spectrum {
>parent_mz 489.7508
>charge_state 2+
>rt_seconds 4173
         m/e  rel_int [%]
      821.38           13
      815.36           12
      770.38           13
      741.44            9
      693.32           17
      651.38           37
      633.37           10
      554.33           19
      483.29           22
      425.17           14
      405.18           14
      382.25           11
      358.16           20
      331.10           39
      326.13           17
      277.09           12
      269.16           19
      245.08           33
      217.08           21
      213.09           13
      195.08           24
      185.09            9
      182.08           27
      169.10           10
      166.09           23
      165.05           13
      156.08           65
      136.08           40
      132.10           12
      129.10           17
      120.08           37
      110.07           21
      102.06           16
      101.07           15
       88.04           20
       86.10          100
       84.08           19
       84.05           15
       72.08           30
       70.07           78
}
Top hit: [-17.0265]-QTDPATLLH
Match probability: 0.99
Modifications: cyclisation to pyroglutamate on the N-terminus
Error: +5.3 ppm
Matched intensity: 55%
Backbone bonds with an ion: 7 of 8
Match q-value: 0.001
Species: Homo sapiens
Order taken from the database: Q1-T2
Assigned peaks: y_1 (156.08), y_2 (269.16), y_3 (382.25), y_4 (483.29), y_5 (554.33), y_6 (651.38), b_2 (213.09), b_4 (425.17), y_6-H2O (633.37), b_2-H2O (195.08), a_1 (84.05), a_2 (185.09), int. PA (169.10), int. TD (217.08), Imm-P (70.07), Imm-L/I (86.10), Imm-D (88.04), Imm-Q (101.07), Imm-H (110.07)

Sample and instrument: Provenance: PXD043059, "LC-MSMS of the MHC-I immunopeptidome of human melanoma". Species: Homo sapiens. The peptides under study were measured in the absence of a protease digestion step. Run on orbitrap.